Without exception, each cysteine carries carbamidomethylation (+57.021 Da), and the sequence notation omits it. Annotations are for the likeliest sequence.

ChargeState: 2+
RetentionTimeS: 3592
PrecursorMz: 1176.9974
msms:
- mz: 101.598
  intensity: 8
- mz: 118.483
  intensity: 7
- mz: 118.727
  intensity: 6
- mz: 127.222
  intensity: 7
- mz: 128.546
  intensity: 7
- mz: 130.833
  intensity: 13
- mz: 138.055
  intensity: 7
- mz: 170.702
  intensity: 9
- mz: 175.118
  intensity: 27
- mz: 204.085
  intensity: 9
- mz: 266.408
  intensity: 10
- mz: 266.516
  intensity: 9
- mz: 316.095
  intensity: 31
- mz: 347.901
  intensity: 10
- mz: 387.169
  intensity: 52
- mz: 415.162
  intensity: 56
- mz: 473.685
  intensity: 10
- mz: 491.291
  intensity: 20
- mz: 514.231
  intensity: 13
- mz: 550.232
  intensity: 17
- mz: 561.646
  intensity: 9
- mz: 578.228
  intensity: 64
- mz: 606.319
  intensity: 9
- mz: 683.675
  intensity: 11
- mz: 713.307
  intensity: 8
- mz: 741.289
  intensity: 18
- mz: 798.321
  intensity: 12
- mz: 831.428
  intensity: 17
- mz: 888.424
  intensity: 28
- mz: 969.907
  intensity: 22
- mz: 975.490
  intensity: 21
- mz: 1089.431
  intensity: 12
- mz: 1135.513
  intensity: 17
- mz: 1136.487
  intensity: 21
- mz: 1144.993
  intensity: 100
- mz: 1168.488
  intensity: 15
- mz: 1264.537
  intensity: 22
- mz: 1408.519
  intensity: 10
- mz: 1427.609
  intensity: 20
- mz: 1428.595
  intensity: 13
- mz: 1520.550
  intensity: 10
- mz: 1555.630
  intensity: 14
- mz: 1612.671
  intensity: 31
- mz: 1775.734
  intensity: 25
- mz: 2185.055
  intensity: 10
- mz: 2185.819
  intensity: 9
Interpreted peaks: 175.118: y(1), 316.095: b(3), 387.169: a(4), 415.162: b(4), 491.291: y(4), 514.231: b(5)-CH4SO, 550.232: a(5), 578.228: b(5), 606.319: y(5), 741.289: b(6), 798.321: b(7), 831.428: y(8), 969.907: y(17)(2+), 975.490: y(10), 1089.431: b(9), 1135.513: y(11), 1144.993: precursor-CH4SO(2+), 1168.488: precursor-NH3(2+), 1264.537: y(12), 1427.609: y(13), 1775.734: y(16)
Ranking:
- [Gln->pyro-Glu]-QGM[Oxidation]VYYGQYECSGPGADTSKR, 99%
Chemical formula: C99H145N27O36S2
Calculated monoisotopic mass: 2351.9787 Da
Error: +0.7 ppm
Bond coverage: 13 of 20
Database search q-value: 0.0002
Protein: Pectinesterase (AXG93_1154s1860, A0A176WRJ2)
Protein positions: 358-378
Taxon: Marchantia polymorpha
Measured neutral mass: 2351.980 Da
Order not shown by the fragments: Q1-M3, S12-G13, P14-A16, T18-K20

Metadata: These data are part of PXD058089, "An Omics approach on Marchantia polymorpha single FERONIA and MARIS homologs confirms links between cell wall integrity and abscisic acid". Source organism: Marchantia polymorpha. Sample conditions: run type: fraction series; material: thallus with rhizoids; pooled conditions: Tak-1, Tak-2, Mpfer-1, Mpmri-1; extract: strong cation exchange fractionation; fraction: SCX fraction 7. Peptides were generated by digestion with trypsin. Precursors were fragmented using HCD; instrument: Q Exactive Plus.